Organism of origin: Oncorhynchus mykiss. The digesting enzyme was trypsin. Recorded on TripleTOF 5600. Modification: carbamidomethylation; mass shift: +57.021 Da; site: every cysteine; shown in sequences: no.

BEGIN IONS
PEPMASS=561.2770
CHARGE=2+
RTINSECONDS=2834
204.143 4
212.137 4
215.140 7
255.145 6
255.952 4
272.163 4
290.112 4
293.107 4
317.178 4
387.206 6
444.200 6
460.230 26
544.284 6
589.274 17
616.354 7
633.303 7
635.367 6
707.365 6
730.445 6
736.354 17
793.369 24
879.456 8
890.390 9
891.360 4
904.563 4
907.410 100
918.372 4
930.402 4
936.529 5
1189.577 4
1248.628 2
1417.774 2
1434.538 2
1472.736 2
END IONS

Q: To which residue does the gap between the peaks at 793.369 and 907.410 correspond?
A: Taking the difference yields 114.041, in agreement with asparagine (N), residue mass 114.043.

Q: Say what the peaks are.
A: 215.140 b2, 255.145 y2-NH3, 460.230 y4, 589.274 y5, 736.354 y6, 793.369 y7, 890.390 y8-NH3, 907.410 y8, 930.402 b9-NH3

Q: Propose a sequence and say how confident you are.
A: TLNGFEGMPR
How sure: confident

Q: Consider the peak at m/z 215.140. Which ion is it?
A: Identity of m/z 215.140: b2 - the first 2 residues (TL), charge 1+.